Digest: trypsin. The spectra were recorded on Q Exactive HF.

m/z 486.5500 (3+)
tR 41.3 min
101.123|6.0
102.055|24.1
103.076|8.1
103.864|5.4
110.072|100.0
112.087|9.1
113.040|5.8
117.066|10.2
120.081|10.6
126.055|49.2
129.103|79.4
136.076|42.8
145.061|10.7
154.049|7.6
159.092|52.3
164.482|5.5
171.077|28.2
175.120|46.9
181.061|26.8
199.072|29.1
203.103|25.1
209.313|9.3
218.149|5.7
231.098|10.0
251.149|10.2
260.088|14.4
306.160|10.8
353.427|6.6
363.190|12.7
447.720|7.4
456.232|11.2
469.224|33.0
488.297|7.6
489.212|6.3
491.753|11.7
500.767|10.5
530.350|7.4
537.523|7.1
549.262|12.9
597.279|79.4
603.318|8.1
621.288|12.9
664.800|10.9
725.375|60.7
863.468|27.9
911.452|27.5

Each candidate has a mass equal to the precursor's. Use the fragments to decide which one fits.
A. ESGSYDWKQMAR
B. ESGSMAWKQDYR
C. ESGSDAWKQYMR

ESGSDAWKQYMR, option C.

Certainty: high
Identified fragments:
y1	175.120
y2	306.160
y3	469.224
y4	597.279
y5	725.375
y5^2	363.190
y6	911.452
y6^2	456.232
y7^2	491.753
y8^2	549.262
y10^2	621.288
y11^2	664.800
y6-17^2	447.720
b2-18	199.072
a1	102.055
internal SG-28	117.066
internal SG	145.061
internal GSD	260.088
immonium R-17	112.087
immonium Y	136.076
immonium W	159.092